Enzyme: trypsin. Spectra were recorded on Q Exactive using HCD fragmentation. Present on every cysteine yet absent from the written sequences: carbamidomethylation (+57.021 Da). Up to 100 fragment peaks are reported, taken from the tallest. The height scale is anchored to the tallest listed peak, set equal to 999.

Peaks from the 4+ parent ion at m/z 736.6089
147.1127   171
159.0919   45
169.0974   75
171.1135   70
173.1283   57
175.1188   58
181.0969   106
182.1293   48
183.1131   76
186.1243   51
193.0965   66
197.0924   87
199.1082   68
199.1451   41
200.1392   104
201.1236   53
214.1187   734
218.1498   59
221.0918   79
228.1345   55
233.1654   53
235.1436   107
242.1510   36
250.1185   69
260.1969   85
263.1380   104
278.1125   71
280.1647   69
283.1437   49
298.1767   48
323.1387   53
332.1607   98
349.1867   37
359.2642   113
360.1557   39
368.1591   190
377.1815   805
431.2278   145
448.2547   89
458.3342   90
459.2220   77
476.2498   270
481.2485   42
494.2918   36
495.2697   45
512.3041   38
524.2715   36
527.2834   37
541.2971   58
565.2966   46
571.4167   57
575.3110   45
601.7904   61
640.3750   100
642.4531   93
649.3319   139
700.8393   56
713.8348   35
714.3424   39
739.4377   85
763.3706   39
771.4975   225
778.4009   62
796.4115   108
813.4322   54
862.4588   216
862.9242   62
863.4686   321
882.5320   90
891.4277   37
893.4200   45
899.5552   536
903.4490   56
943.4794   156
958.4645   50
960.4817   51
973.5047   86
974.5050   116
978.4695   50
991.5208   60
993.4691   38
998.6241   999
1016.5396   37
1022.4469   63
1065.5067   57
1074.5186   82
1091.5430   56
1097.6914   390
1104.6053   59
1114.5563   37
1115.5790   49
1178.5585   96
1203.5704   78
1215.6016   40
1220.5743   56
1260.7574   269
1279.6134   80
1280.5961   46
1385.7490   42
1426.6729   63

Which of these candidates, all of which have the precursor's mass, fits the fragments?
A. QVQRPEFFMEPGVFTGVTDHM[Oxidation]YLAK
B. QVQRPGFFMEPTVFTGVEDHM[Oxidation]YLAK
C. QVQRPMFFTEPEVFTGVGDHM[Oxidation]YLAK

B
b and y ion matches: 8 for A, 16 for B and 7 for C.

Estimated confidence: very strong, 99%
Peaks accounted for:
m/z 147.11: y1
m/z 943.48: b8-NH3
m/z 649.33: b6-NH3
m/z 796.41: b7-NH3
m/z 200.14: a2
m/z 1178.56: y10
m/z 1074.52: b9-NH3
m/z 1279.61: y11
m/z 1203.57: b10-NH3
m/z 1426.67: y12
m/z 1022.45: y8
m/z 778.40: y6
m/z 601.79: b10-H2O++
m/z 218.15: y2
m/z 700.84: b12-H2O++
m/z 903.45: b16-NH3++
m/z 1220.57: b10
m/z 1091.54: b9
m/z 228.13: b2
m/z 813.43: b7
m/z 201.12: y2-NH3
m/z 958.46: y8-CH4SO
m/z 495.27: b4-NH3
m/z 893.42: y7
m/z 1215.60: y11-CH4SO
m/z 714.34: y12++ isotope
m/z 763.37: y13++
m/z 512.30: b4
m/z 1114.56: y10-CH4SO
m/z 494.29: y4
m/z 713.83: y12++
Probable co-eluting peptide: VNYVVQEAIVVIK, 2+, precursor 737.44. Ions: b2 214.12, y2 260.20, y3 359.26, b3 377.18, y4 458.33, b4 476.25, y5 571.42, y6 642.45, y7 771.50, y8 899.56, y9 998.62, b9 1016.54, y10 1097.69, y11 1260.76